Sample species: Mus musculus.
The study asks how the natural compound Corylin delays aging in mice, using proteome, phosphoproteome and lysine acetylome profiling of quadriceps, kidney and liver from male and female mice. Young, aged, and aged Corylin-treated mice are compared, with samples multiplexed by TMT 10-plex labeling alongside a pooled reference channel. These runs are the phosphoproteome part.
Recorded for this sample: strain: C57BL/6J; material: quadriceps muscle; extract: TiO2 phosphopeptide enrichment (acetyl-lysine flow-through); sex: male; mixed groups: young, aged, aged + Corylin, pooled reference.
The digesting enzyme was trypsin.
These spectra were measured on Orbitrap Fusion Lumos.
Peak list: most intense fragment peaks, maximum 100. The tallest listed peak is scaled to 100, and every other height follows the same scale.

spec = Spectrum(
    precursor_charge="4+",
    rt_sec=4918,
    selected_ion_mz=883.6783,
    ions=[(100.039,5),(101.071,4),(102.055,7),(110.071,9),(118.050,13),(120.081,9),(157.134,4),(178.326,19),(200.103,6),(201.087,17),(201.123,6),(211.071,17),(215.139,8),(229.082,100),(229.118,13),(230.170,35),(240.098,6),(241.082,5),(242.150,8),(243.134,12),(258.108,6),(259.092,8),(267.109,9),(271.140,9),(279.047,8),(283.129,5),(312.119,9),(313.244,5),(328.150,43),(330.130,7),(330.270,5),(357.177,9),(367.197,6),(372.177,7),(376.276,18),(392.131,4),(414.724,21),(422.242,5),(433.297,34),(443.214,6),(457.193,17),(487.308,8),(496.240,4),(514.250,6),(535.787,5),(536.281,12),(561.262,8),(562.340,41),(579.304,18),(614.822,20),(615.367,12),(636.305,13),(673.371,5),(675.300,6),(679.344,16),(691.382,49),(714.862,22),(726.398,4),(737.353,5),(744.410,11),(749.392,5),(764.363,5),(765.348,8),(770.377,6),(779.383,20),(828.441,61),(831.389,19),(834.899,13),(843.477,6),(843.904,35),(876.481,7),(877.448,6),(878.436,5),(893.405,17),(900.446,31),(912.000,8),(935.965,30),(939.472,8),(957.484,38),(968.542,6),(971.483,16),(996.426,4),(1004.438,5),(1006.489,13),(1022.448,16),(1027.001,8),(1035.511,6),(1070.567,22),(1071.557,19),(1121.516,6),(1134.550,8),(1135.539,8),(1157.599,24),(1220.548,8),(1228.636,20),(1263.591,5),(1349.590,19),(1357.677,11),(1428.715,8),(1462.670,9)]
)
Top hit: (tmt)-QVEQEK(succ)C(mmts)ELQAALEEAEASLEHEEGK(tmt)
Certainty: about even
Could also be: (tmt)-QVEQEK(succ)C(mmts)EIQAALEEAEASLEHEEGK(tmt) (about even)
The I/L forms fit the peaks equally well.
Neutral mass: 3530.684 Da
What each peak is for the leading candidate:
  376.276 y1
  433.297 y2
  562.340 y3
  691.382 y4
  828.441 y5
  414.724 y5^2
  957.484 y6
  1070.567 y7
  535.787 y7^2
  1157.599 y8
  579.304 y8^2
  1228.636 y9
  614.822 y9^2
  1357.677 y10
  679.344 y10^2
  1428.715 y11
  714.862 y11^2
  779.383 y12^2
  843.904 y13^2
  900.446 y14^2
  935.965 y15^2
  971.483 y16^2
  1035.511 y17^2
  1071.557 b6
  536.281 b6^2
  1220.548 b7
  1349.590 b8
  675.300 b8^2
  1462.670 b9
  831.389 b11^2
  673.371 y4-18
  939.472 y6-18
  770.377 y12-18^2
  834.899 y13-18^2
  1027.001 y17-17^2
  200.103 int QA
  201.087 int EA
  201.123 int SL
  215.139 int EL-28
  229.118 int VE
  240.098 int EQ-18
  241.082 int EE-18
  242.150 int LQ
  243.134 int EL
  258.108 int EQ
  259.092 int EE
  267.109 int EH
  271.140 int QAA
  279.047 int C(mmts)E
  312.119 int EEA-18
  330.130 int EEA
  357.177 int VEQ
  372.177 int LEE
  392.131 int C(mmts)EL
  443.214 int ALEE
  101.071 Q immonium
  102.055 E immonium
  110.071 H immonium
  230.170 cleaved tag